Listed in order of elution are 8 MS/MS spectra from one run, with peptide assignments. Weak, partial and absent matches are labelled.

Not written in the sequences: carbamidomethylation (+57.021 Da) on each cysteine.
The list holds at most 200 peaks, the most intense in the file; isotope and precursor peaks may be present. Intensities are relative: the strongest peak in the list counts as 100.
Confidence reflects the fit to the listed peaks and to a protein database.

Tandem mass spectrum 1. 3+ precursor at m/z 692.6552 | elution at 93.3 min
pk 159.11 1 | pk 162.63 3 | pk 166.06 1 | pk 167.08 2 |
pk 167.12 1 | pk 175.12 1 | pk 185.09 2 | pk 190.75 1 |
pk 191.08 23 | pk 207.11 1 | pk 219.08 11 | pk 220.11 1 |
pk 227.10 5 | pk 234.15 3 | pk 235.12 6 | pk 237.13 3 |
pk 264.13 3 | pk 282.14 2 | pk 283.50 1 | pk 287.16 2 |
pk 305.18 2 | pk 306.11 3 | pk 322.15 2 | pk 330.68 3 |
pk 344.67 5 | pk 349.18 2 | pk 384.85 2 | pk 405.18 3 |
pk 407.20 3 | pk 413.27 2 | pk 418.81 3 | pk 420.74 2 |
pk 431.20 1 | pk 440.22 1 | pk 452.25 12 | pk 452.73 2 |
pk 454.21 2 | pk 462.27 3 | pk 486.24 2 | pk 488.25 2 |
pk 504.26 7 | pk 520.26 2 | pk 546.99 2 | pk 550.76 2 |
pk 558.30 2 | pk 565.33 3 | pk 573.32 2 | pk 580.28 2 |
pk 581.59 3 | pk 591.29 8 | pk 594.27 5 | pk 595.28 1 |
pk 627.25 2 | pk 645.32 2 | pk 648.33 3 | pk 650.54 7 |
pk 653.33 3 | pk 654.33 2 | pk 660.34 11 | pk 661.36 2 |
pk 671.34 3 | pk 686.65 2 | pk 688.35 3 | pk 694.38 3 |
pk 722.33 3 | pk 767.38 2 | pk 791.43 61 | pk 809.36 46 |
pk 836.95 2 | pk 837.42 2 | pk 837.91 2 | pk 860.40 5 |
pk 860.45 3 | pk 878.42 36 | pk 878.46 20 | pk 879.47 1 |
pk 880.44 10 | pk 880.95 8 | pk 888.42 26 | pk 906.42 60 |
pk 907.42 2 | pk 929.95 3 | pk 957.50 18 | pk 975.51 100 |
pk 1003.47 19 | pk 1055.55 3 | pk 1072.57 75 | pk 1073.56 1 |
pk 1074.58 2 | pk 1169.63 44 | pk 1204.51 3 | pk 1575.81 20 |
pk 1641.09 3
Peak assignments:
y2 234.15
y3 305.18
y4 452.25
y5 565.33
y6 694.38
y7 791.43
y8 878.46
y9 975.51
y10 1072.57
b2 219.08
b3 306.11
b6 627.25
y8-H2O 860.45
y9-H2O 957.50
y15-H3PO4 1575.81
b7-H2O 722.33
b8-H3PO4 809.36
b8-H3PO4^2 405.18
b9-H3PO4 906.42
b10-H3PO4 1003.47
b11-H3PO4^2 550.76
b12-H3PO4^2 594.27
a2 191.08
p-H2O^3 686.65
int. SP-H2O 167.08
int. SP 185.09
int. PE 227.10
int. PH 235.12
int. PPS-H2O 264.13
int. PPS 282.14
int. SPH 322.15
int. PEIFAS 645.32
int. PSPEIF 671.34
y8 iso1 879.47
b9-H3PO4 iso1 907.42
y10 iso1 1073.56
Putative peptide: SMSPHSIS(ph)PPPSPEIFASK
Conf.: 98%
Share of listed intensity explained: 67%

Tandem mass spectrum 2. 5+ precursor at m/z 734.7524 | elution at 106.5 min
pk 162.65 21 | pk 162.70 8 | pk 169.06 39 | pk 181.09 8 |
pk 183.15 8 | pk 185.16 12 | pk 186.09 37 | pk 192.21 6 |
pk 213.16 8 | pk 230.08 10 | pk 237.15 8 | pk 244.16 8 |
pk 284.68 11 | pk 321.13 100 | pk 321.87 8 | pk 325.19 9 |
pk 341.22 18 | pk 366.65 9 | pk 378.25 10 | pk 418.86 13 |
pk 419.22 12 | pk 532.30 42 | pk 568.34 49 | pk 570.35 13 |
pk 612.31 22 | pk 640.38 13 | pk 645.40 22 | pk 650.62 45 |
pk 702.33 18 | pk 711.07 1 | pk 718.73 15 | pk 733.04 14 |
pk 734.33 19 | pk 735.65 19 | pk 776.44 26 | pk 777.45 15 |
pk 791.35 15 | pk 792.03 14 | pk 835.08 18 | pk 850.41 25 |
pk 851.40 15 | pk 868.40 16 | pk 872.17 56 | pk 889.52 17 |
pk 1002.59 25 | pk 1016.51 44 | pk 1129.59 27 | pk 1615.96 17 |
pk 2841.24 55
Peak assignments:
y4 419.22
y5 532.30
y6 645.40
y7 776.44
y8 889.52
y9 1002.59
b2 186.09
b2-NH3 169.06
Putative peptide: GQSPSGSMGSDKDSHIQHMDKVNDELLMLITGNK
Conf.: 60%

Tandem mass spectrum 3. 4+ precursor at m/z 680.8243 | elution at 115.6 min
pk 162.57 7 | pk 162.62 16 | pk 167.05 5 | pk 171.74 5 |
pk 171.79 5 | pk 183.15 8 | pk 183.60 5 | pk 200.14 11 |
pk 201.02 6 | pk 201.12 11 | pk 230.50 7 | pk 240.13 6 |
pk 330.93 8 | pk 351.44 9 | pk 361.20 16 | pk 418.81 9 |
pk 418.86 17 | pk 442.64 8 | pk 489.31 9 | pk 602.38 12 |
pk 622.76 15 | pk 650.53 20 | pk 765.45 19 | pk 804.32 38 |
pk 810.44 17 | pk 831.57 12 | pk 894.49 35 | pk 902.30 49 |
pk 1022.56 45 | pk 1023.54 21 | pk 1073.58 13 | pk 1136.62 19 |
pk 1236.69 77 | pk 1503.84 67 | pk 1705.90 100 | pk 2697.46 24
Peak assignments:
y4 489.31
y5 602.38
y6 765.45
y7 894.49
y8 1022.56
y10 1236.69
y13 1503.84
y15 1705.90
b2 200.14
b8 902.30
b8-H3PO4 804.32
b8-H2O^2 442.64
int. LS 201.12
Putative peptide: AKS(ph)MDSSDLSDGPITLQEYLDVKK
Conf.: 45%
Lower-ranked matches: AKSMDS(ph)SDLSDGPITLQEYLDVKK (35%); AKSMDSS(ph)DLSDGPITLQEYLDVKK (10%)
Same sequence; the site is what is uncertain.

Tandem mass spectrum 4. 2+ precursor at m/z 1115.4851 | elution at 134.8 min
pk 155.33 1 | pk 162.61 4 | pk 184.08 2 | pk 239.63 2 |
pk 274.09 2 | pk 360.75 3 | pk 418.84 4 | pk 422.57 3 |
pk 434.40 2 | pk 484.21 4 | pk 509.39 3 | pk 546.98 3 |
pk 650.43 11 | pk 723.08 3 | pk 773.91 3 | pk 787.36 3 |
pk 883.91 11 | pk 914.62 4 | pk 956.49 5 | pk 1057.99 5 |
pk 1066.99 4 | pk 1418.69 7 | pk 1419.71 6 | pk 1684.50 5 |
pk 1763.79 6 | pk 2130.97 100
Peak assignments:
y8 956.49
y12 1418.69
y15 1763.79
b4-H3PO4 484.21
Putative peptide: (ac)-S(ph)EKDTETFDVMELAEHVK
Conf.: 55%

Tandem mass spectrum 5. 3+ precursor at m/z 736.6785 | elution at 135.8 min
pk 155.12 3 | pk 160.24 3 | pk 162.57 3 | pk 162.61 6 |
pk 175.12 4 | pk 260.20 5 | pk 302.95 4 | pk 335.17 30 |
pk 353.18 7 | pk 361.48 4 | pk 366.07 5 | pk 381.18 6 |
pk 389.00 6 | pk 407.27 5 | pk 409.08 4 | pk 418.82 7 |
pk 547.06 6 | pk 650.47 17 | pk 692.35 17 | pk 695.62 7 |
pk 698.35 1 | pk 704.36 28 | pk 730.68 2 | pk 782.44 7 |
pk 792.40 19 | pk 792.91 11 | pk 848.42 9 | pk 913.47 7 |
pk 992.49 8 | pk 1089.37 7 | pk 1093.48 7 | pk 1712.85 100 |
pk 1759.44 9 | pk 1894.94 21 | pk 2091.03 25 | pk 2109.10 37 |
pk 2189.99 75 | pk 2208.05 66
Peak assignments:
y2 260.20
y3 407.27
y6 782.44
y13^2 792.40
y14 1712.85
y15^2 913.47
y14-NH3^2 848.42
y16-H2O 1894.94
b3-NH3 366.07
p-H2O^3 730.68
Putative peptide: QS(ph)SIETDRVSQDFVEFLK
Conf.: 50%
Lower-ranked matches: QSS(ph)IETDRVSQDFVEFLK (40%)
Same sequence; the site is what is uncertain.

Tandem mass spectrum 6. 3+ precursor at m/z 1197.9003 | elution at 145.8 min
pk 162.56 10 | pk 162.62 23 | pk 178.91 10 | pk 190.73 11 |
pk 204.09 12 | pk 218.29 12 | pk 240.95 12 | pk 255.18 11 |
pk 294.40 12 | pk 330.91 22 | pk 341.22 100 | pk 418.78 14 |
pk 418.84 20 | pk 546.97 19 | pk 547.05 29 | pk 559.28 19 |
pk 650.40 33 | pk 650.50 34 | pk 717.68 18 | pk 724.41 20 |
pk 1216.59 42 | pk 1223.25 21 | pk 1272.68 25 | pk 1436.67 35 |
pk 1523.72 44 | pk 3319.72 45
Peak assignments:
y3 341.22
y7 724.41
y12 1216.59
y14 1436.67
y15 1523.72
b6 559.28
Putative peptide: AYLGPGSTS(ph)PVELITNSTSISGYGSGYQTNPAPPK
Conf.: 30%
Lower-ranked matches: AY(ph)LGPGSTSPVELITNSTSISGYGSGYQTNPAPPK (5%); AYLGPGS(ph)TSPVELITNSTSISGYGSGYQTNPAPPK (5%)
Same sequence; the site is what is uncertain.

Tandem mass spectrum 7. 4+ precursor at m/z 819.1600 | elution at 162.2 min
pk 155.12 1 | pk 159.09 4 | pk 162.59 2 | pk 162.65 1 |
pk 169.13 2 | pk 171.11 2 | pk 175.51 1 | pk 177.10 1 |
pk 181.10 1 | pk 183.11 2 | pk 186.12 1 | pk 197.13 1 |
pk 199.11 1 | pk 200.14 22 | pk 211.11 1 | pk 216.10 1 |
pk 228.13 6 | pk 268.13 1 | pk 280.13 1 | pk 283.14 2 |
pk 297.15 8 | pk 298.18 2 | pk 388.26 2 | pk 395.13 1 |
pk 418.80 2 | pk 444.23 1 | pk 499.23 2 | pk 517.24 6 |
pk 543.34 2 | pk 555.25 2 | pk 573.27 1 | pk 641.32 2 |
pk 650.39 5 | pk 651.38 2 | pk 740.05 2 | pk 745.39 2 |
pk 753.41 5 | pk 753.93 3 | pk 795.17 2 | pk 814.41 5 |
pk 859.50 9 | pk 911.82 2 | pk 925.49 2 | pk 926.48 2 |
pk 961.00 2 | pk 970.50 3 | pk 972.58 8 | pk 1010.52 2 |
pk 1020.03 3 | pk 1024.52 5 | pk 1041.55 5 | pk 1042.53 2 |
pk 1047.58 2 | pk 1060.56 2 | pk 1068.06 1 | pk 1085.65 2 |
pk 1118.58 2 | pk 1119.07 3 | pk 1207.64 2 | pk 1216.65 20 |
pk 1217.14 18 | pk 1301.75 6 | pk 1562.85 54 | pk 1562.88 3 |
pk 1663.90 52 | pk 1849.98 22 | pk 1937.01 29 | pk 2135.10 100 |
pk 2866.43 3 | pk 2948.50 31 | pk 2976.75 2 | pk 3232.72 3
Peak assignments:
y3 388.26
y7 859.50
y8 972.58
y9 1085.65
y9^2 543.34
y11 1301.75
y11^2 651.38
y13^2 753.41
y14 1562.85
y15 1663.90
y16 1849.98
y16^2 925.49
y17 1937.01
y19 2135.10
y19^2 1068.06
y20^2 1118.58
y22^2 1216.65
b2 228.13
b3 395.13
y18-H2O^2 1010.52
y22-H2O^2 1207.64
y27-H3PO4 2948.50
b2-NH3 211.11
b3-H3PO4 297.15
b10-H3PO4 1041.55
a2 200.14
int. PV-CO 169.13
int. TP-CO 171.11
int. TP-H2O 181.10
int. GK 186.12
int. PV 197.13
int. TP 199.11
int. TGG 216.10
int. PVT 298.18
int. PTSWT 573.27
imm(W) 159.09
Putative peptide: NIS(ph)FDGKPVTPTSWTGGFSEILSLRDQLK
Conf.: 99%
Share of listed intensity explained: 80%

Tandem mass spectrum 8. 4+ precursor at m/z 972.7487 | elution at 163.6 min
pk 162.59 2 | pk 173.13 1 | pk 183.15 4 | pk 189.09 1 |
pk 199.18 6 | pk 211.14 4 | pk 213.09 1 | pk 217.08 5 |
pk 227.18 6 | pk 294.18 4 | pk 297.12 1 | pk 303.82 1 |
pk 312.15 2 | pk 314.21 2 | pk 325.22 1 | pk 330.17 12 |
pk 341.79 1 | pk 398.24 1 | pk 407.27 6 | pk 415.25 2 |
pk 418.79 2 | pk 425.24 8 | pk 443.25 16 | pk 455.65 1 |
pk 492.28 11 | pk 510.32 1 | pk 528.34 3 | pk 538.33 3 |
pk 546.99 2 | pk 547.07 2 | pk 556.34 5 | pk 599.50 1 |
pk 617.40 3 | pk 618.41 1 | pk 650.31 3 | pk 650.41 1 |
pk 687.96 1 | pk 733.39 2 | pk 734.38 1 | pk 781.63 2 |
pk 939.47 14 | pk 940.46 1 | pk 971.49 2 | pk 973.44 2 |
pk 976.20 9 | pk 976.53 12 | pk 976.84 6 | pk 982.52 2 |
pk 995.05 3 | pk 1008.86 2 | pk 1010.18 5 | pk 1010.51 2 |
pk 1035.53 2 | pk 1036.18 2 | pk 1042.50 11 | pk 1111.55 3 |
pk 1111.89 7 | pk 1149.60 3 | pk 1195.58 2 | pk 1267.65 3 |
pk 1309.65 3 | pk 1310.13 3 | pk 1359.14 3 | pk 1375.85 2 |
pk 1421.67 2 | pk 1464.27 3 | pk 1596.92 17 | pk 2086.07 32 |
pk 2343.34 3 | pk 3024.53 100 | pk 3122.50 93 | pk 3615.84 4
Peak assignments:
y2 294.18
y4 492.28
y14 1596.92
y18 2086.07
y20^2 1195.58
y28 3122.50
y30^3 1111.55
b2 227.18
b3 314.21
b4 443.25
b5 556.34
y24-H3PO4^2 1309.65
y27-H3PO4^2 1464.27
y28-H3PO4 3024.53
b4-H2O 425.24
b5-H2O 538.33
a2 199.18
a4 415.25
a5 528.34
int. LP-CO 183.15
int. SE-CO 189.09
int. LP 211.14
int. SE 217.08
int. LSE-H2O 312.15
int. LSE 330.17
int. LPPV 407.27
int. PLPPVL 617.40
int. PLPPVL iso1 618.41
y30^3 iso1 1111.89
Putative peptide: LLSELPLPPVLPGGDHS(ph)PPQS(ph)PARESPLLLQPTFK
Conf.: 80%
Lower-ranked matches: LLSELPLPPVLPGGDHS(ph)PPQSPARES(ph)PLLLQPTFK (5%)
Same sequence; the site is what is uncertain.

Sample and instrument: Material from Carassius carassius was analysed. Sample conditions: material: brain; extract: phosphopeptides (TiO2 enrichment). The proteins were cleaved with trypsin. Instrument = Q Exactive.